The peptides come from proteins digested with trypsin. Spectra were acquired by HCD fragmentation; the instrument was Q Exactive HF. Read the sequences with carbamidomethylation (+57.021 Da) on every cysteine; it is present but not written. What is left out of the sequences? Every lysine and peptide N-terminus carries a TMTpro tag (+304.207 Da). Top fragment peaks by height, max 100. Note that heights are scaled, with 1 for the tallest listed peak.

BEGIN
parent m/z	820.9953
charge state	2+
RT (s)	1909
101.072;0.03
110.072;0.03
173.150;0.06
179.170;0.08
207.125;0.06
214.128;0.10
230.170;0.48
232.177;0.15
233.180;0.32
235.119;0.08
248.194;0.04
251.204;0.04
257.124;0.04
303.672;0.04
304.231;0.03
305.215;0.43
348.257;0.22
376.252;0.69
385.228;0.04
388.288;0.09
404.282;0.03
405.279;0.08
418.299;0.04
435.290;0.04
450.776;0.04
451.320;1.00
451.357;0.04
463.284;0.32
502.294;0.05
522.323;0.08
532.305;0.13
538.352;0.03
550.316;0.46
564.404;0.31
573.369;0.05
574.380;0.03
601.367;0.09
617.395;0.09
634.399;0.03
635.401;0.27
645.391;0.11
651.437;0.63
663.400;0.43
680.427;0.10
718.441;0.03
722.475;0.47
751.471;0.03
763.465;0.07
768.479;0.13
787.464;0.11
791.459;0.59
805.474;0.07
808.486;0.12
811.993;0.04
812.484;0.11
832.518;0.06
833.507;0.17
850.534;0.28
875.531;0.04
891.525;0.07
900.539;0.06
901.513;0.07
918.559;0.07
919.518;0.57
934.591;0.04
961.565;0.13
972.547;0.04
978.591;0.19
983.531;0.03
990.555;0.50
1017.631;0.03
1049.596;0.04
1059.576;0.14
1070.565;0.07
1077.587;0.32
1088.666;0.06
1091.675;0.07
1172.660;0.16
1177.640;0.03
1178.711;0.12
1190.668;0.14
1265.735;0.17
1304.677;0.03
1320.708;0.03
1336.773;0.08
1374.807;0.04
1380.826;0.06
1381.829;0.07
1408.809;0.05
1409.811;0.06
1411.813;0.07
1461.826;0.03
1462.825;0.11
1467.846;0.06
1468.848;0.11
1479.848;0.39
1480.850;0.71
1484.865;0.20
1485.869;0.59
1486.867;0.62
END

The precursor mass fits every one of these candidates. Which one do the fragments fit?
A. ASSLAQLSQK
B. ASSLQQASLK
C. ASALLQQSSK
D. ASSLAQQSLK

Choose B, ASSLQQASLK.

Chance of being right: 0.99
Interpreted peaks: {"101.072": "Imm-Q", "257.124": "internal QQ", "305.215": "whole tag", "348.257": "a1", "376.252": "b1", "435.290": "a2", "451.320": "y1", "463.284": "b2", "522.323": "a3", "532.305": "b3-18", "550.316": "b3", "564.404": "y2", "635.401": "a4", "645.391": "b4-18", "651.437": "y3", "663.400": "b4", "722.475": "y4", "763.465": "a5", "791.459": "b5", "811.993": "precursor-18(2+)", "812.484": "precursor-17(2+)", "832.518": "y5-18", "833.507": "y5-17", "850.534": "y5", "891.525": "a6", "901.513": "b6-18", "919.518": "b6", "961.565": "y6-17", "972.547": "b7-18", "978.591": "y6", "990.555": "b7", "1049.596": "a8", "1059.576": "b8-18", "1077.587": "b8", "1091.675": "y7", "1172.660": "b9-18", "1178.711": "y8", "1190.668": "b9", "1265.735": "y9"}